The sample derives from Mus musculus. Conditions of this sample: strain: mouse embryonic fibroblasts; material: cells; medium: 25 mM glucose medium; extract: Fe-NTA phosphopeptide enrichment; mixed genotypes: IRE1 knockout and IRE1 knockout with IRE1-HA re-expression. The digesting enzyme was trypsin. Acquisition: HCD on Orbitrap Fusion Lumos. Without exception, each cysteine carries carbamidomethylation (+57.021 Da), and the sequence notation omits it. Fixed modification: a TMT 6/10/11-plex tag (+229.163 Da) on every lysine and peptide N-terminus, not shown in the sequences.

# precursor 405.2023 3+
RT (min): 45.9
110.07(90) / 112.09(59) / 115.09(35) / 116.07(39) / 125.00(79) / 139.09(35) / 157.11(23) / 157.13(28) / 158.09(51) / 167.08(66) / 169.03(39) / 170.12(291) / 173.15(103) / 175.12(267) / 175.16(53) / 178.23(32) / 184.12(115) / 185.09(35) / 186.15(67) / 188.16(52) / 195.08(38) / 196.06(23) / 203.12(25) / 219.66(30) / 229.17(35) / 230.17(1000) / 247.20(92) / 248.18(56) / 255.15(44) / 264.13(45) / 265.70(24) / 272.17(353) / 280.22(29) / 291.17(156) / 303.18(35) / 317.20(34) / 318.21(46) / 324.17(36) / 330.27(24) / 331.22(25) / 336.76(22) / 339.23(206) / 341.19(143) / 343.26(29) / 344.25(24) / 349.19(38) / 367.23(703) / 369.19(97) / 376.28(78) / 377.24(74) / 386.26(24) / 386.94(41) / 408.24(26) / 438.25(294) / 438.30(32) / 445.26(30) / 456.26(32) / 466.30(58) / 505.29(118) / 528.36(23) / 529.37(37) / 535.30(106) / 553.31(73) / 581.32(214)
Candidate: HVDPPS[+79.9663]PR, probability 0.99
Calculated monoisotopic mass: 1212.5855 Da | Bonds covered: 5 of 7 | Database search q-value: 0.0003 | Protein's organism: Mus musculus
Peak assignments: 175.12 y1+, 272.17 y2+, 367.23 b1+, 184.12 b1++, 466.30 b2+, 581.32 b3+, 291.17 b3++, 157.11 y1-H2O+, 158.09 y1-NH3+, 255.15 y2-NH3+, 341.19 y3-H3PO4+, 438.25 y4-H3PO4+, 535.30 y5-H3PO4+, 339.23 a1+, 438.30 a2+, 110.07 immonium H, 112.09 immonium R-NH3, 230.17 cleaved tag